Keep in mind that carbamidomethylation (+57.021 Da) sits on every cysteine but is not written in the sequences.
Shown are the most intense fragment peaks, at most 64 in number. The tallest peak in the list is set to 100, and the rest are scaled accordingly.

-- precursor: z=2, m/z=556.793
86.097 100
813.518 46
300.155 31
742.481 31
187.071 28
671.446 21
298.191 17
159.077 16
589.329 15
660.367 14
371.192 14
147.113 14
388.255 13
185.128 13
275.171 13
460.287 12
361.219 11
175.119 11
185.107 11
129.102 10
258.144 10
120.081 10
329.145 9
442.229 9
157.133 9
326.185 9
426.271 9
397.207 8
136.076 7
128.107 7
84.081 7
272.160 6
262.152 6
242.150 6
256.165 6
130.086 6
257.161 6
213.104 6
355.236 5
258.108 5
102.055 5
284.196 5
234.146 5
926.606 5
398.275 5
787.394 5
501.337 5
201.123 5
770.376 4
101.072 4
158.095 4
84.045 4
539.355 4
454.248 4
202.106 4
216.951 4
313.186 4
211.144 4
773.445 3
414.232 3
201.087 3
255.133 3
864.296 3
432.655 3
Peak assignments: 84.045 (immonium Q-NH3), 84.081 (immonium K-NH3), 86.097 (immonium L/I), 101.072 (immonium Q), 129.102 (y1-H2O+), 130.086 (y1-NH3+), 136.076 (immonium Y), 147.113 (y1+), 234.146 (y2+), 298.191 (a2+), 326.185 (b2+), 397.207 (y3+), 454.248 (b3+), 770.376 (y6-NH3+), 787.394 (y6+)
Match: [Delta:H(2)C(2)]-IWQYVYSK (65%)
Neutral mass: 1111.571 Da

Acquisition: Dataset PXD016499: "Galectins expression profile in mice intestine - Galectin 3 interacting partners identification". The sample was taken from Mus musculus. The sample: strain: C57BL/6; material: jejunum enterocytes. Proteins were proteolysed with trypsin. These are HCD spectra.